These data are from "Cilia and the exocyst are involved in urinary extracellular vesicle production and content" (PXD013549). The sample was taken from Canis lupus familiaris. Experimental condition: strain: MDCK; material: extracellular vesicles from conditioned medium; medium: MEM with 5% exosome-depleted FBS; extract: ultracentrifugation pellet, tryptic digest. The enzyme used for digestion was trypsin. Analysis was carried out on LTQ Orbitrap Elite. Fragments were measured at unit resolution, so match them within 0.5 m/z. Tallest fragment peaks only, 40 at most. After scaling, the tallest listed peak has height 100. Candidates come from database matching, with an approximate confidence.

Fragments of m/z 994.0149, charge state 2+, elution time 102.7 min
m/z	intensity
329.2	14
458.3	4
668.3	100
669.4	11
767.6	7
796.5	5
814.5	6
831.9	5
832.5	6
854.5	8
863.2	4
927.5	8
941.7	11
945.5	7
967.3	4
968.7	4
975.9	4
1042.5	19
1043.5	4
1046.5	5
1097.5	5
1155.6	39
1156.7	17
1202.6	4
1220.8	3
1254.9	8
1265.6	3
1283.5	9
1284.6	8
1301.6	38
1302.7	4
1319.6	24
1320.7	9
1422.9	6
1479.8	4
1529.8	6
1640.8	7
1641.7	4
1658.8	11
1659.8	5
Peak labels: 329.2 y3, 458.3 y4, 668.3 y6, 767.6 y7, 854.5 y8, 941.7 y9, 1042.5 y10, 1155.6 y11, 1254.9 y12, 1422.9 y14, 1479.8 y15, 863.2 y18²⁺, 832.5 b9, 945.5 b10, 1046.5 b11, 1220.8 b13, 1319.6 b14, 1529.8 b16, 1658.8 b17, 814.5 b9-H2O, 927.5 b10-H2O, 1202.6 b13-H2O, 1301.6 b14-H2O, 1640.8 b17-H2O, 669.4 y6+i, 1043.5 y10+i, 1156.7 y11+i, 1302.7 b14-H2O+i, 1320.7 b14+i, 1641.7 b17-H2O+i, 1659.8 b17+i
Candidate: FDTGSGPAVLTSSVPIEPGR
Match confidence: 0.99
Mods: none | Error: +4.7 ppm | Backbone bonds with an ion: 12 of 19 | Measured neutral mass: 1986.015 Da